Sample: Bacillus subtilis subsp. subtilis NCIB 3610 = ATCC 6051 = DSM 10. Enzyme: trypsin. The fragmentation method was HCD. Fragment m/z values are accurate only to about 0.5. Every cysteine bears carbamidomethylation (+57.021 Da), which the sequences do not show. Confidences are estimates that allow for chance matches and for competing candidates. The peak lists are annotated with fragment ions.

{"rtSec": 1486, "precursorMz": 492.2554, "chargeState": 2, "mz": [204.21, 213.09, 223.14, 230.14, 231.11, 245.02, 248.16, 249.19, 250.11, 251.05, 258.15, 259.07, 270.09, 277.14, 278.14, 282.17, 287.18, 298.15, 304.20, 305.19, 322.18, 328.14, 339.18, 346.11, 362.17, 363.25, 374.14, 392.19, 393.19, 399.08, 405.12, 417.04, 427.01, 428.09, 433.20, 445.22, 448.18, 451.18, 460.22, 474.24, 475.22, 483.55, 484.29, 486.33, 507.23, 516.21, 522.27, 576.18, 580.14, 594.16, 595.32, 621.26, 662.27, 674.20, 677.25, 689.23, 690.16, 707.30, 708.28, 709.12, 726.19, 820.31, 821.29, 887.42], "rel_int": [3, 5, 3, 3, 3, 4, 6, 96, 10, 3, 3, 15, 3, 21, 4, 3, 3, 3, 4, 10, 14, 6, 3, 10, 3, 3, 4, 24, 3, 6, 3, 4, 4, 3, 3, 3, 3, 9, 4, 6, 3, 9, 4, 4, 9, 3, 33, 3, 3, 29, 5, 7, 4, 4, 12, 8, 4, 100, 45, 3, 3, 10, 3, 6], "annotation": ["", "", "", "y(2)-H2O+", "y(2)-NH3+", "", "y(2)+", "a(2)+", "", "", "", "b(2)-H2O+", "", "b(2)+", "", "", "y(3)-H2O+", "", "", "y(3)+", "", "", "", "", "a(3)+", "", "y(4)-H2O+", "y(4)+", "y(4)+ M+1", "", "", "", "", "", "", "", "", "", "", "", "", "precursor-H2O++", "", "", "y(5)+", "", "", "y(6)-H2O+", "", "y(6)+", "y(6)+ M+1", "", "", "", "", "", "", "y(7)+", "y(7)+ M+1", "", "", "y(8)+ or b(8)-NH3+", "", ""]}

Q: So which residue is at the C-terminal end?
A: Lysine (K).

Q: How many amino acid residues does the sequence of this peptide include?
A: A total of 9 residues.

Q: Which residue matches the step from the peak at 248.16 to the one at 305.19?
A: The residue mass of glycine (G) is 57.02, which matches the gap of 57.03.

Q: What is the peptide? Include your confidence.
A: YILSDSGTK
Reliability: confident, 99%

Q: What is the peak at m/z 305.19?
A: The signal at m/z 305.19 corresponds to y(3)+, namely the last 3 residues (GTK), charge 1+.